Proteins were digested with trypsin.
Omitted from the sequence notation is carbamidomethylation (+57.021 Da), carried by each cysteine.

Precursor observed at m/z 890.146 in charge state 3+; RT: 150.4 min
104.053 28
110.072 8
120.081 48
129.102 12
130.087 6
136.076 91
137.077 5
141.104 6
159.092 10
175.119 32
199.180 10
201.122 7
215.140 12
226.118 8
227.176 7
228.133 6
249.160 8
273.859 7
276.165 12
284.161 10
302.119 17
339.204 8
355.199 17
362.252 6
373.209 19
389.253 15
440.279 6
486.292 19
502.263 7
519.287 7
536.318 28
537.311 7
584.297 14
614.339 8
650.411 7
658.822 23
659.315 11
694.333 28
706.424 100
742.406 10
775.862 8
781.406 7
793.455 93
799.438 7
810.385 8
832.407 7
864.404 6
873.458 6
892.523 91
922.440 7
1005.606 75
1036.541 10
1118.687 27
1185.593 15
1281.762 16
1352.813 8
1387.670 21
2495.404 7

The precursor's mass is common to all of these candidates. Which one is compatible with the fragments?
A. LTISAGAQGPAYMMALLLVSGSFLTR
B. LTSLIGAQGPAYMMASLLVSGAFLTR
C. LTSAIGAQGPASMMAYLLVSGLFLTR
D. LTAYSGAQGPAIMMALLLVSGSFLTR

Option C.

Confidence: high, 99%
Ions assigned: 104.05 = Imm-M, 120.08 = Imm-F, 136.08 = Imm-Y, 137.08 = Imm-Y+i, 175.12 = y1, 199.18 = internal LL-CO, 215.14 = b2, 226.12 = internal GPA, 227.18 = internal LL, 276.17 = y2, 284.16 = b3-H2O, 355.20 = b4-H2O, 373.21 = b4, 389.25 = y3, 486.29 = b5, 519.29 = y4-NH3, 536.32 = y4, 614.34 = b7, 706.42 = y6, 742.41 = b8, 781.41 = b9-H2O, 793.46 = y7, 799.44 = b9, 892.52 = y8, 1005.61 = y9, 1036.54 = b12-H2O, 1118.69 = y10, 1185.59 = b13, 1281.76 = y11, 1352.81 = y12, 1387.67 = b15